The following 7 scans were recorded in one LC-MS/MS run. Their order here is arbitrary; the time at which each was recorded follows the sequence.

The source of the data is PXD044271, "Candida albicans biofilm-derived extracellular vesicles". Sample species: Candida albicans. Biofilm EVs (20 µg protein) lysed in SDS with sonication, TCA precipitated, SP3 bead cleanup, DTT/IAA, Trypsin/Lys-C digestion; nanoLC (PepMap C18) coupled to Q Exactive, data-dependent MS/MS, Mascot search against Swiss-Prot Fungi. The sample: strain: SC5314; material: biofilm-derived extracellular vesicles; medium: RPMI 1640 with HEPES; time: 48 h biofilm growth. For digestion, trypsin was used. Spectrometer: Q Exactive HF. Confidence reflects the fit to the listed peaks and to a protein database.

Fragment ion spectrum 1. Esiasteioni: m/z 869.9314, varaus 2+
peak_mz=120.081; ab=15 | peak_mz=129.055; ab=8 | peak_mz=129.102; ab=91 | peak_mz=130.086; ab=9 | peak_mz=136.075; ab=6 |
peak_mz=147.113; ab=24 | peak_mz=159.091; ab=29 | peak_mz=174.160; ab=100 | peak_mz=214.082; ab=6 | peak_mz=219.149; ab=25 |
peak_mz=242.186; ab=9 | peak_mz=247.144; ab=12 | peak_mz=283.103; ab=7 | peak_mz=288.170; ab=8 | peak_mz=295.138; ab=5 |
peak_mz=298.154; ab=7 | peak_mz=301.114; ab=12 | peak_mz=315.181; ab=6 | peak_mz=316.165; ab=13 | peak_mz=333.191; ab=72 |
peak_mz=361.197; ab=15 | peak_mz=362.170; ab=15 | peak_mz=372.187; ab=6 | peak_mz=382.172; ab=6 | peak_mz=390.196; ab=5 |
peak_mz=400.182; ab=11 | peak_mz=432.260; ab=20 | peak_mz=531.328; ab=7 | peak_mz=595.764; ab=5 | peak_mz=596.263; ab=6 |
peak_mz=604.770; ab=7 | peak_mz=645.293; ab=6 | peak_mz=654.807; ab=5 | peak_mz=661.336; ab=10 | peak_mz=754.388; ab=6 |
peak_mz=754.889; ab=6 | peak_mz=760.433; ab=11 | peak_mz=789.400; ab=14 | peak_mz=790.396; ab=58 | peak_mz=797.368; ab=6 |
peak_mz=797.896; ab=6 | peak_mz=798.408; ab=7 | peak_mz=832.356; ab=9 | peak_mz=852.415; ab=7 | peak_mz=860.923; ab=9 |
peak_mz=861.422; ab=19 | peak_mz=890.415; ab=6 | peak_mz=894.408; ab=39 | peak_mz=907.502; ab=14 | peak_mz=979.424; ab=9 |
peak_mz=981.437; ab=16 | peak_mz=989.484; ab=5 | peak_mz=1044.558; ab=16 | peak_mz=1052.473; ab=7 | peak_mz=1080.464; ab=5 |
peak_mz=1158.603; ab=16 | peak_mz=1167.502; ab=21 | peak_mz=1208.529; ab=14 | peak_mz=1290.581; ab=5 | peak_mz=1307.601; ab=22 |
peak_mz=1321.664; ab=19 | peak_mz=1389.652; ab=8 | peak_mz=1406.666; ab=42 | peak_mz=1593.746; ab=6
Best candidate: GSSSVYNHFTQVVWK
Conf.: confident
Peak identities: 147.113: y(1) | 333.191: y(2) | 432.260: y(3) | 531.328: y(4) | 760.433: y(6) | 907.502: y(7) | 1044.558: y(8) | 1158.603: y(9) | 1321.664: y(10) | 661.336: y(10)++ | 754.388: y(12)++ | 797.896: y(13)++ | 832.356: b(8) | 979.424: b(9) | 1080.464: b(10) | 1208.529: b(11) | 604.770: b(11)++ | 1307.601: b(12) | 1406.666: b(13) | 129.102: y(1)-H2O | 130.086: y(1)-NH3 | 315.181: y(2)-H2O | 316.165: y(2)-NH3 | 214.082: b(3)-H2O | 301.114: b(4)-H2O | 400.182: b(5)-H2O | 595.764: b(11)-H2O++ | 1290.581: b(12)-NH3 | 645.293: b(12)-H2O++ | 1389.652: b(13)-NH3 | 1052.473: a(10) | 860.923: p-H2O++ | 861.422: p-NH3++ | 120.081: F immonium | 136.075: Y immonium | 159.091: W immonium | 596.263: b(11)-H2O++ M+1 | 754.889: y(12)++ M+1
Recorded at 50.7 min

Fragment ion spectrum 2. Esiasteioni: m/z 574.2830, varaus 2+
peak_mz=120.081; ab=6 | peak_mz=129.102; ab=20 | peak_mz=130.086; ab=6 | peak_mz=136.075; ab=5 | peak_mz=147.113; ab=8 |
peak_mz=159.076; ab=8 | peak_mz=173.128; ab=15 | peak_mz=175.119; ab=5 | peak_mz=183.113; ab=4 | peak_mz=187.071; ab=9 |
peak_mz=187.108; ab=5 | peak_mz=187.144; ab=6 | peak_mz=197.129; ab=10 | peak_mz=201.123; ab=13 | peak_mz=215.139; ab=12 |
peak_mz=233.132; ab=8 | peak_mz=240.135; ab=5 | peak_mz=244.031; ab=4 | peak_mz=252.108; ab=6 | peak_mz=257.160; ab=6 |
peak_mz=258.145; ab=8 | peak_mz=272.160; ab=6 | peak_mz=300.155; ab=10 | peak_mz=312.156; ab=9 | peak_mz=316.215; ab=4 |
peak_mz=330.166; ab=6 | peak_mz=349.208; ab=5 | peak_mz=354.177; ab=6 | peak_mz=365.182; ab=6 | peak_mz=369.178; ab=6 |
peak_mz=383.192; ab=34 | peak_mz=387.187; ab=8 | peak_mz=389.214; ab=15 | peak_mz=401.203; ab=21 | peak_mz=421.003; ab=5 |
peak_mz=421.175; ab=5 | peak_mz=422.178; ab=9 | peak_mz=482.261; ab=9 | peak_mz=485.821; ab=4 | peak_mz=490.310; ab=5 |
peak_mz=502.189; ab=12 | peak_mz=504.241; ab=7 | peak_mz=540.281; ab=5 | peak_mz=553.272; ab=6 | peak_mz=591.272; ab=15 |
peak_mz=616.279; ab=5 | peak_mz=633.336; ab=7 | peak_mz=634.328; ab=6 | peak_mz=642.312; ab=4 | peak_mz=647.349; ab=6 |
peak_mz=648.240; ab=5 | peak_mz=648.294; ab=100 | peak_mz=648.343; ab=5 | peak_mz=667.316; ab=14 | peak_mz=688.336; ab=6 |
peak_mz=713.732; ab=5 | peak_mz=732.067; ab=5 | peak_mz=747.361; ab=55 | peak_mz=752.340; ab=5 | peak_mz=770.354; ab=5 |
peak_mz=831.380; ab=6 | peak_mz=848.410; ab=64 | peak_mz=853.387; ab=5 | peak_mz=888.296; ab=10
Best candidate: ADITVGSDNQK
Conf.: confident
Peak identities: 147.113: y(1) | 389.214: y(3) | 504.241: y(4) | 591.272: y(5) | 648.294: y(6) | 747.361: y(7) | 848.410: y(8) | 187.071: b(2) | 300.155: b(3) | 401.203: b(4) | 129.102: y(1)-H2O | 130.086: y(1)-NH3 | 257.160: y(2)-H2O | 258.145: y(2)-NH3 | 365.182: y(7)-H2O++ | 831.380: y(8)-NH3 | 383.192: b(4)-H2O | 482.261: b(5)-H2O | 159.076: a(2) | 272.160: a(3) | 173.128: TV-CO internal | 183.113: TV-H2O internal | 187.144: IT-CO internal | 197.129: IT-H2O internal | 201.123: TV internal | 215.139: IT internal | 312.156: DIT-H2O internal | 330.166: DIT internal
Recorded at 32.3 min

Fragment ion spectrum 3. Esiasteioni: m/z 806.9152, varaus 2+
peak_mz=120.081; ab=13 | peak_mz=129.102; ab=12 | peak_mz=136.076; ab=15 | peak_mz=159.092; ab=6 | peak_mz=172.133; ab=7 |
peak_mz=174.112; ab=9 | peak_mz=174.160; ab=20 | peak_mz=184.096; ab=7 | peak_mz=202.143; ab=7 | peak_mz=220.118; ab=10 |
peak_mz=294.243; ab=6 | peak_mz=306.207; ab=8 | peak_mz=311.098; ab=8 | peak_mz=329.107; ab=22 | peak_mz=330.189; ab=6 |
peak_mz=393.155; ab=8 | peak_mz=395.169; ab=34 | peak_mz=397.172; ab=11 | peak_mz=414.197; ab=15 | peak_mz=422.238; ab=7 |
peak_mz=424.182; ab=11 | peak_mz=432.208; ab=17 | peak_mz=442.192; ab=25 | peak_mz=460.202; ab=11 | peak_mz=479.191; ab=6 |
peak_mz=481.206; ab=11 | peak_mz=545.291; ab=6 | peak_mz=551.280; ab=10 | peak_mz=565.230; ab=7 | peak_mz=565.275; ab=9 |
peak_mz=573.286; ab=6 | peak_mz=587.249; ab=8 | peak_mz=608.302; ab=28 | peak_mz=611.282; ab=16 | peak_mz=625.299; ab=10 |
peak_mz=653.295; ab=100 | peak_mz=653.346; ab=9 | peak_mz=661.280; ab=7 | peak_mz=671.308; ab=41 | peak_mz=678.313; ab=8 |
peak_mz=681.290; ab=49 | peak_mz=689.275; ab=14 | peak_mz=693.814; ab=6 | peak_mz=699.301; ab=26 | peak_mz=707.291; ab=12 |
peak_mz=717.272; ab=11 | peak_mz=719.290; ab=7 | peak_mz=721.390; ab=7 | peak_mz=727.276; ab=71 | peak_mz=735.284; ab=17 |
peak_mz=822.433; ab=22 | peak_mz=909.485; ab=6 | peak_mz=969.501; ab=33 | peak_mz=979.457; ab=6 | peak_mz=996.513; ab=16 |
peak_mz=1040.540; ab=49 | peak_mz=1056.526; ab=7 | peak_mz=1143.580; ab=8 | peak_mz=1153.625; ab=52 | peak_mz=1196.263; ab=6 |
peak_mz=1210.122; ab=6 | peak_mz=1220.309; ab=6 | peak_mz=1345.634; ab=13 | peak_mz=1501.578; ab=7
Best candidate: N[+0.9840]GSSIIAFTIGEQFK
Conf.: confident
Peak identities: 422.238: y(3) | 551.280: y(4) | 608.302: y(5) | 721.390: y(6) | 822.433: y(7) | 969.501: y(8) | 1040.540: y(9) | 1153.625: y(10) | 460.202: b(5) | 573.286: b(6) | 129.102: y(1)-H2O | 329.107: b(4)-H2O | 442.192: b(5)-H2O | 432.208: a(5) | 545.291: a(6) | 120.081: F immonium
Recorded at 82.7 min

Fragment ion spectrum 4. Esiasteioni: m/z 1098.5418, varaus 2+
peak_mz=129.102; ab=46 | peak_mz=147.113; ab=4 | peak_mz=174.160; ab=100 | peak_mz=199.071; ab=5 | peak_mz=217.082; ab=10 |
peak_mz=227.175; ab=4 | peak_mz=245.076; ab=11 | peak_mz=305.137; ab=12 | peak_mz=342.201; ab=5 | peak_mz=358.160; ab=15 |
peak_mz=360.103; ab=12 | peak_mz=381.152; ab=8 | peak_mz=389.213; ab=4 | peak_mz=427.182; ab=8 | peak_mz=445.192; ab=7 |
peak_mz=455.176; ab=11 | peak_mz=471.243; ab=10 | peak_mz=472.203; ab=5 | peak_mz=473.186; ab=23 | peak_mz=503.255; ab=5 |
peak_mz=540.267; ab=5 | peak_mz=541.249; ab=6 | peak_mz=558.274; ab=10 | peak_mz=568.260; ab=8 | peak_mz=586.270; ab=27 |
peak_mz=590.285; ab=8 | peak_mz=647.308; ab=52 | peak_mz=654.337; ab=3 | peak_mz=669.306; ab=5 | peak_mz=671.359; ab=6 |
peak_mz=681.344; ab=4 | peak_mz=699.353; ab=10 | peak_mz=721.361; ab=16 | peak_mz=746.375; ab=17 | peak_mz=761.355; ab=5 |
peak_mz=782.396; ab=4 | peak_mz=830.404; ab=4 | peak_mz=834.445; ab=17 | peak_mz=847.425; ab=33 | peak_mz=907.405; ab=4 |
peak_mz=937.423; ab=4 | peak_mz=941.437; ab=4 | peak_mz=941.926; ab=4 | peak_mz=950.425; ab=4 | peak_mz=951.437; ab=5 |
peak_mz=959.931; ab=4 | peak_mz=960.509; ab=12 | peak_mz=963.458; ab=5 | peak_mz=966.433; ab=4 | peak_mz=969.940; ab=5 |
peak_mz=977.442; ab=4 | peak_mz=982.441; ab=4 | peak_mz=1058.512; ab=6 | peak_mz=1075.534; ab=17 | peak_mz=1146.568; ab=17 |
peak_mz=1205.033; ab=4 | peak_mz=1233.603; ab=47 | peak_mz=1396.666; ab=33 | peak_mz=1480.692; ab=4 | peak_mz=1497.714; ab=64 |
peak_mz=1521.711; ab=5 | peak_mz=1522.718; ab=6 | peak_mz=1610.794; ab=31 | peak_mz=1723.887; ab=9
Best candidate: LDN[+0.9840]EIITYSADITVGSNNQK
Conf.: probable
Peak identities: 147.113: y(1) | 389.213: y(3) | 503.255: y(4) | 590.285: y(5) | 647.308: y(6) | 746.375: y(7) | 847.425: y(8) | 960.509: y(9) | 1075.534: y(10) | 1146.568: y(11) | 1233.603: y(12) | 1396.666: y(13) | 1497.714: y(14) | 1610.794: y(15) | 1723.887: y(16) | 473.186: b(4) | 586.270: b(5) | 699.353: b(6) | 963.458: b(8) | 129.102: y(1)-H2O | 830.404: y(8)-NH3 | 1058.512: y(10)-NH3 | 1480.692: y(14)-NH3 | 455.176: b(4)-H2O | 568.260: b(5)-H2O | 681.344: b(6)-H2O | 782.396: b(7)-H2O | 445.192: a(4) | 558.274: a(5) | 671.359: a(6) | 217.082: N[+0.9840]E-CO internal | 227.175: II internal | 245.076: N[+0.9840]E internal | 358.160: N[+0.9840]EI internal | 360.103: DN[+0.9840]E internal | 471.243: N[+0.9840]EII internal
Recorded at 66.3 min

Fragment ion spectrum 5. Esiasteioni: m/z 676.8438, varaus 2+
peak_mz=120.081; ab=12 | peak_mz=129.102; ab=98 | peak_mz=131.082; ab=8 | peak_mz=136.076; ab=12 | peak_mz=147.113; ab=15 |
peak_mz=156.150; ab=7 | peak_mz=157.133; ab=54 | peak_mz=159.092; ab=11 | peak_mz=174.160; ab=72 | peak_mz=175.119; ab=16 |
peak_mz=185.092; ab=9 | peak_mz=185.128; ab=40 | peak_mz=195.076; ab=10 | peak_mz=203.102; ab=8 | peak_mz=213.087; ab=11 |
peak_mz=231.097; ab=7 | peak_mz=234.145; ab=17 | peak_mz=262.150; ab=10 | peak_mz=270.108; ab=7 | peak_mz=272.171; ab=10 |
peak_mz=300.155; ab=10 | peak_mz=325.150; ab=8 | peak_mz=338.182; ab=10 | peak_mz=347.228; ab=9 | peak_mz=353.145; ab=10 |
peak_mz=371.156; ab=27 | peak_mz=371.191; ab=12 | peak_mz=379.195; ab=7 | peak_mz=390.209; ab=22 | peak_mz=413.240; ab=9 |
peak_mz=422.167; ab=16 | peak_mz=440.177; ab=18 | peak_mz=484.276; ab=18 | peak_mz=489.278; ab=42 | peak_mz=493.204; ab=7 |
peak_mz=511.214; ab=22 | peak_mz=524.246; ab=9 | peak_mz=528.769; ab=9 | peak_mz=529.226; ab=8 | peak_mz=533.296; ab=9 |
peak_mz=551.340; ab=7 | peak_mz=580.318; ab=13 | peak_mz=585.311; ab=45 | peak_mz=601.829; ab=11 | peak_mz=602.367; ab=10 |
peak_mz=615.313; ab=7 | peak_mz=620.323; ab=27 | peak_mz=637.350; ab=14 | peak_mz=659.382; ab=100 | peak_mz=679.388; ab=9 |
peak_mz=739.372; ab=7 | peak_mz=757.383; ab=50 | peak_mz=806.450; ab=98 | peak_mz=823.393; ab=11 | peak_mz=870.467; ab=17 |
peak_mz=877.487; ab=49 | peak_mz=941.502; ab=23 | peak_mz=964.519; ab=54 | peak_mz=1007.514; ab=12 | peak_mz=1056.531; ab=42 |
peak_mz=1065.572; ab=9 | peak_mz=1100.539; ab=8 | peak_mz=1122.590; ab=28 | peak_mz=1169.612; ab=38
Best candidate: ETGTSAFGIVQSR
Conf.: confident
Peak identities: 175.119: y(1) | 262.150: y(2) | 390.209: y(3) | 489.278: y(4) | 602.367: y(5) | 659.382: y(6) | 806.450: y(7) | 877.487: y(8) | 964.519: y(9) | 1065.572: y(10) | 1122.590: y(11) | 231.097: b(2) | 213.087: b(2)-H2O | 270.108: b(3)-H2O | 371.156: b(4)-H2O | 529.226: b(6)-H2O | 203.102: a(2) | 120.081: F immonium
Recorded at 49.6 min

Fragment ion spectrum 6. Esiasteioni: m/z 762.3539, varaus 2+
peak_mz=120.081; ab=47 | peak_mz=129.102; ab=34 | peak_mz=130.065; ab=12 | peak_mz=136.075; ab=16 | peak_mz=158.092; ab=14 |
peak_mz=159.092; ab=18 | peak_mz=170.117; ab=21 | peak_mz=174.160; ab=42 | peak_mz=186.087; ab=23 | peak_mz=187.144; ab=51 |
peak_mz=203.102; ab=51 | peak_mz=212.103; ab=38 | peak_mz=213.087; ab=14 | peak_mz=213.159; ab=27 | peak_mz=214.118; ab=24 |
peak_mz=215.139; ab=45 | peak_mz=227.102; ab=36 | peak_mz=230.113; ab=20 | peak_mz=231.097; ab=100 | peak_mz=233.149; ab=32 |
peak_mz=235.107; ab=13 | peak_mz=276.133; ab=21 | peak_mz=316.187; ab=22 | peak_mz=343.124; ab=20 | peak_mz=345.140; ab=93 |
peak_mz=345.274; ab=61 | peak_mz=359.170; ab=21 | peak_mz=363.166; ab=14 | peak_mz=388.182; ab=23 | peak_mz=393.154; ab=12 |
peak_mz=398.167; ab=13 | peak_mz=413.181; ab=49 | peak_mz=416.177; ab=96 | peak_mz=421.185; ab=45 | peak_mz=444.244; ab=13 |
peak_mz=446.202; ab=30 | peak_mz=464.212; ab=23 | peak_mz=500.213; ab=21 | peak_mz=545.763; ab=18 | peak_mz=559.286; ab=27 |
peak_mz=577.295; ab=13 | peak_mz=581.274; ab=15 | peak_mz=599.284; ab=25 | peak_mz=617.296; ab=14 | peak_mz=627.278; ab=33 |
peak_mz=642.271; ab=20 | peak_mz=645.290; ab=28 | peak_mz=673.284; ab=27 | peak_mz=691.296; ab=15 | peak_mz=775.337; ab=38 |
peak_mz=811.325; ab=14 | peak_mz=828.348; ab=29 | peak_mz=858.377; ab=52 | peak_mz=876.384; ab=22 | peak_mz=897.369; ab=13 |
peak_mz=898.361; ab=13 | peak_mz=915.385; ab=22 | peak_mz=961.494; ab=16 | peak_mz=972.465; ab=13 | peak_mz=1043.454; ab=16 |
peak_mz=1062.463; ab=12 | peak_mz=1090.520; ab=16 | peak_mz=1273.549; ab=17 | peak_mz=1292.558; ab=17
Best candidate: TENAPEWSFQTLT
Conf.: confident
Peak identities: 233.149: y(2) | 231.097: b(2) | 345.140: b(3) | 416.177: b(4) | 642.271: b(6) | 828.348: b(7) | 915.385: b(8) | 215.139: y(2)-H2O | 316.187: y(3)-H2O | 444.244: y(4)-H2O | 1090.520: y(9)-H2O | 213.087: b(2)-H2O | 398.167: b(4)-H2O | 811.325: b(7)-NH3 | 897.369: b(8)-H2O | 898.361: b(8)-NH3 | 1273.549: b(11)-H2O | 203.102: a(2) | 388.182: a(4) | 363.166: SFQ internal | 413.181: PEW internal | 421.185: WSF internal | 464.212: SFQT internal | 500.213: PEWS internal | 775.337: PEWSFQ internal | 120.081: F immonium | 159.092: W immonium
Recorded at 74.6 min

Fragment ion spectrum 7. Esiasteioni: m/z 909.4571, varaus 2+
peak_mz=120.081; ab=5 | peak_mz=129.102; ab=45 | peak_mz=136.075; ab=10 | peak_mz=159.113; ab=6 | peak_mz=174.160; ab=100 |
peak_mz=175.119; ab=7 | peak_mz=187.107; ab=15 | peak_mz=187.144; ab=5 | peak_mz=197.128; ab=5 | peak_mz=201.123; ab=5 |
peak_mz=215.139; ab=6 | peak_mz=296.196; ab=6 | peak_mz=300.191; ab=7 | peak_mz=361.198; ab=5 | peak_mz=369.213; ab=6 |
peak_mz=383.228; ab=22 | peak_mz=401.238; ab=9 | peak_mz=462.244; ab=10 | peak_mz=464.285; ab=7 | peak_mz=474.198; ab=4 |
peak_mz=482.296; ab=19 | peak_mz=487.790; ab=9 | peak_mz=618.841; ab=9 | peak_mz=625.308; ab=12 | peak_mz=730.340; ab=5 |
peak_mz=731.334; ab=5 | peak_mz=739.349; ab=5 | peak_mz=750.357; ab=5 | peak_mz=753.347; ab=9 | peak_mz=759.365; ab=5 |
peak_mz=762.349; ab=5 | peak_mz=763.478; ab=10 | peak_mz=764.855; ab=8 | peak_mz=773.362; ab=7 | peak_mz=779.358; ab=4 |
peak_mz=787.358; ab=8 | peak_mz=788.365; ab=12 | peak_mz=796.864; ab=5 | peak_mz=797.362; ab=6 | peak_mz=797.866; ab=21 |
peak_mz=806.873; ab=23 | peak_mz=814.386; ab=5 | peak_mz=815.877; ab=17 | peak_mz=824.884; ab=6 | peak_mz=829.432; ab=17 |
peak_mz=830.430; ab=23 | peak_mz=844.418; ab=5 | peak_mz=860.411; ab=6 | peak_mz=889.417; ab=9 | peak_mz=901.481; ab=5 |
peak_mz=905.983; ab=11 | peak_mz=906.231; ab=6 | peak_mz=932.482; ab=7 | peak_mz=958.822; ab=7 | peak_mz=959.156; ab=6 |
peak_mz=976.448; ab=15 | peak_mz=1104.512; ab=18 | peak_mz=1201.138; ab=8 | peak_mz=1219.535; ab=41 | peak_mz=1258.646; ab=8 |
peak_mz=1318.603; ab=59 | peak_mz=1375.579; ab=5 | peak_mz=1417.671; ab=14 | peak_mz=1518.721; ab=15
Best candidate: SVITVVDQSTYYTWR
Conf.: confident
Peak identities: 175.119: y(1) | 361.198: y(2) | 462.244: y(3) | 625.308: y(4) | 788.365: y(5) | 889.417: y(6) | 976.448: y(7) | 1104.512: y(8) | 1219.535: y(9) | 1318.603: y(10) | 1417.671: y(11) | 1518.721: y(12) | 187.107: b(2) | 300.191: b(3) | 401.238: b(4) | 383.228: b(4)-H2O | 482.296: b(5)-H2O | 159.113: a(2) | 136.075: Y immonium
Recorded at 65.8 min